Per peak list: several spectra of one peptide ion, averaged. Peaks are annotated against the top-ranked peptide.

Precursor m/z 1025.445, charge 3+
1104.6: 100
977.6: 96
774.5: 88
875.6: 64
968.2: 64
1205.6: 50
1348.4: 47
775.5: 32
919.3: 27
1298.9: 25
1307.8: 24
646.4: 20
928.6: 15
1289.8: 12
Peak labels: -
Leading candidate: unknown

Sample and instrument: The sample under study is from Plasmodium falciparum. Fragmentation | CID. Fragments were measured at unit resolution, so match them within 0.5 m/z.